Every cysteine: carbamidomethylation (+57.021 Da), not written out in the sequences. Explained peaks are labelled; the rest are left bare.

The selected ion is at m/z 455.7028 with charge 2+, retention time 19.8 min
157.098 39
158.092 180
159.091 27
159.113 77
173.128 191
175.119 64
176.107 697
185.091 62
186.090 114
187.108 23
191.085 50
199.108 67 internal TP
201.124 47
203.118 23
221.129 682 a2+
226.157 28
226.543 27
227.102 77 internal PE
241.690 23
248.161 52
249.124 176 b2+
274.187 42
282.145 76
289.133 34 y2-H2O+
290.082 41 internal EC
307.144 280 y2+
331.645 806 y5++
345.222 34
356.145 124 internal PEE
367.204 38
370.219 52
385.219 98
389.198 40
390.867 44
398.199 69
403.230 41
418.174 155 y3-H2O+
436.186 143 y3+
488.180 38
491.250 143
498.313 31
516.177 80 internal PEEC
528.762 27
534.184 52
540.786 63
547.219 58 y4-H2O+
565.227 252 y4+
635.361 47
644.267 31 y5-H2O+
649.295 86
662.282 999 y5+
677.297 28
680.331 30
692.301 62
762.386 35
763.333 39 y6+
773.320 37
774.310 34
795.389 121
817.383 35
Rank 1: FTPEECK
Assignment confidence: confident, 99%
Cleavages seen: 5 of 6
Neutral mass: 909.391 Da
Residues the ladder does not order: C6-K7

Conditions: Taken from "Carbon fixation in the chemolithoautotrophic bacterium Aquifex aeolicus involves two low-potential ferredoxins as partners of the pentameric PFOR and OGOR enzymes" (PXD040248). Sample organism: Aquifex aeolicus. Recorded for this sample: strain: VF5; material: cells; medium: SME mineral medium with H2/CO2 and thiosulfate; time: late exponential phase; extract: soluble fraction. Digestion protease: trypsin. The peptide ions were fragmented by HCD; the mass spectrometer was Q Exactive.